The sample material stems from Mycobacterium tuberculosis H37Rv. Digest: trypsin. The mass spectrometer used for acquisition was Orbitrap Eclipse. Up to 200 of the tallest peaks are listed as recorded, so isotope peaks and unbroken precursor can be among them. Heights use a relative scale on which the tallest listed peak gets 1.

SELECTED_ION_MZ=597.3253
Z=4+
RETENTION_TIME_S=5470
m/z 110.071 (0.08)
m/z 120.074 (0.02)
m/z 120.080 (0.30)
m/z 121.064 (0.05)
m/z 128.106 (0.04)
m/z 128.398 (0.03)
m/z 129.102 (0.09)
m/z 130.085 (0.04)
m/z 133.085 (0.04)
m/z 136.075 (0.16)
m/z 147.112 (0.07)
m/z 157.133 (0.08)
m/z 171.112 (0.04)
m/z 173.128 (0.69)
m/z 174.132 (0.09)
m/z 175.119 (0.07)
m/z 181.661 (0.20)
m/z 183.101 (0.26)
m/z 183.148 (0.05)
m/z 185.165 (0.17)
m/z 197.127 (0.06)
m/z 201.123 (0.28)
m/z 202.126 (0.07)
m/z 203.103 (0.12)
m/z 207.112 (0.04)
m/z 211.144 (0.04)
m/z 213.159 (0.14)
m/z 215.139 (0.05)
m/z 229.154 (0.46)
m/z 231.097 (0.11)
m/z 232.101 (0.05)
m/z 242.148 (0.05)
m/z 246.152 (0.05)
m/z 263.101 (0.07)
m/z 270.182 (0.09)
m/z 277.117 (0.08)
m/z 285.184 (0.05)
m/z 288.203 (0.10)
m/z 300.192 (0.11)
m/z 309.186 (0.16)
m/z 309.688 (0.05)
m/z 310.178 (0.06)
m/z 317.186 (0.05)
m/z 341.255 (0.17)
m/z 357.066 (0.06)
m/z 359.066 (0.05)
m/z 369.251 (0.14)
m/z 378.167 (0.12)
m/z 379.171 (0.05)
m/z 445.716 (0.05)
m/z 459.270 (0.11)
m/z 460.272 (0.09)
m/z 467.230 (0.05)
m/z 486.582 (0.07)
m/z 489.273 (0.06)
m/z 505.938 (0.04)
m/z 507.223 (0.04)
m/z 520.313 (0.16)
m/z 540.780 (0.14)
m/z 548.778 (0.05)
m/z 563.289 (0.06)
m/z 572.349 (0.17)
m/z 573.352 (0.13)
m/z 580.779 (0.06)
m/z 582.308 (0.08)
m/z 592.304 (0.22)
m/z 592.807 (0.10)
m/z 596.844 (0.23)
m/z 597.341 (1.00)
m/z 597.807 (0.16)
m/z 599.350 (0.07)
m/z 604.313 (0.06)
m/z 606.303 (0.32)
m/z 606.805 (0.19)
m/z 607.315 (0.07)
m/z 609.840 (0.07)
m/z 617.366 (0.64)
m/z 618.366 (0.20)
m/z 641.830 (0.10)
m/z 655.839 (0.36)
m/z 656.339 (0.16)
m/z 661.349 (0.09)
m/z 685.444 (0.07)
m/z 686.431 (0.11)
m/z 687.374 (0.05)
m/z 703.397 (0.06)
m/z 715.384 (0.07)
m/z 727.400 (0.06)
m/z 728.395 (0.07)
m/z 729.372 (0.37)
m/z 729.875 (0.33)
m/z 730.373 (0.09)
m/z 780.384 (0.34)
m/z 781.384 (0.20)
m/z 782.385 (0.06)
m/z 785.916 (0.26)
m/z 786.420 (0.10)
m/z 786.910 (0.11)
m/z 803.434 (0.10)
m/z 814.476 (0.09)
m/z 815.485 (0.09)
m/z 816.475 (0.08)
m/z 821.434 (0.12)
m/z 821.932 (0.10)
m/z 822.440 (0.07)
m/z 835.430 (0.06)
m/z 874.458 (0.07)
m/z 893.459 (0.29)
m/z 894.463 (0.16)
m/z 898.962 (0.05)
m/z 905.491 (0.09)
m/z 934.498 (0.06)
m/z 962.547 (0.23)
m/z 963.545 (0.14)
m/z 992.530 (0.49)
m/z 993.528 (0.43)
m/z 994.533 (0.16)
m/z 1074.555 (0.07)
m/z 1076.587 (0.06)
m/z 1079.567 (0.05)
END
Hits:
  FM[+15.9949]RPLIENGHVFLAQPPLYK, confident
Precursor mass error: +2.2 ppm; Intensity explained: 29%; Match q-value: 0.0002; Protein: DNA gyrase subunit B (gyrB, P9WG45); Protein positions: 551-570
Assignments:
147.11: y1
310.18: y2
520.31: y4
617.37: y5
309.19: y5^2
661.35: b5
606.30: b10^2
655.84: b11^2
729.37: b12^2
486.58: b12^3
785.92: b13^2
821.43: b14^2
129.10: y1-H2O
130.09: y1-NH3
728.40: y6-NH3
110.07: Imm-H
120.08: Imm-F
136.08: Imm-Y
309.69: y5^2 M+1
606.81: b10^2 M+1
618.37: y5 M+1
656.34: b11^2 M+1
729.88: b12^2 M+1
730.37: b12^2 M+2
786.42: b13^2 M+1
821.93: b14^2 M+1
822.44: b14^2 M+2
Probably mixed in: TEFELLAAAAR [z=2] - y1 175.12, b2 231.10, b3 378.17, y5 459.27, y6 572.35, y8 814.48